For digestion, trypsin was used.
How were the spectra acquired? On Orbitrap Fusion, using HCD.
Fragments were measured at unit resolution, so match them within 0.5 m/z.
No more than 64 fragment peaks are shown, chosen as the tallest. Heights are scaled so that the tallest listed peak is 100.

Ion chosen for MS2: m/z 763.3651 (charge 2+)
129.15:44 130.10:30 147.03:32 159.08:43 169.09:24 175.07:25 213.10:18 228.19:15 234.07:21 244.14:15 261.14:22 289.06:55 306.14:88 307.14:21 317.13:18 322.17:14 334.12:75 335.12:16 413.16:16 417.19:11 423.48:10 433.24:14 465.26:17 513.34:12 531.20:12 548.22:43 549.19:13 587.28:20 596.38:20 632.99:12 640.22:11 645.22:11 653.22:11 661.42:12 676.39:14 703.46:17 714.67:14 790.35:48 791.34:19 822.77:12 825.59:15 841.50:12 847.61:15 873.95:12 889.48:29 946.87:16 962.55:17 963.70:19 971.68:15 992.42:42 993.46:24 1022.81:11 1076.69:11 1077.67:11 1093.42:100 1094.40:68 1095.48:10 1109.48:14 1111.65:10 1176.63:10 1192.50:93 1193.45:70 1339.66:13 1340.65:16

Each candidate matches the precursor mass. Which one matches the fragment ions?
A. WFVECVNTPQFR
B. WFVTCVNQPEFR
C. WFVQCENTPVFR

Option B, WFVTCVNQPEFR.

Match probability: 0.99
Labelled peaks: 175.07 [y(1) +R], 322.17 [y(2) +F], 548.22 [y(4) +PE], 676.39 [y(5) +Q], 790.35 [y(6) +N], 889.48 [y(7) +V], 992.42 [y(8) +C], 1093.42 [y(9) +T], 1192.50 [y(10) +V], 1339.66 [y(11) +F], 334.12 [b(2) +WF], 433.24 [b(3) +V], 531.20 [y(4)-NH3], 306.14 [a(2)], 549.19 [y(4) isotope], 791.34 [y(6) isotope], 993.46 [y(8) isotope], 1094.40 [y(9) isotope], 1193.45 [y(10) isotope]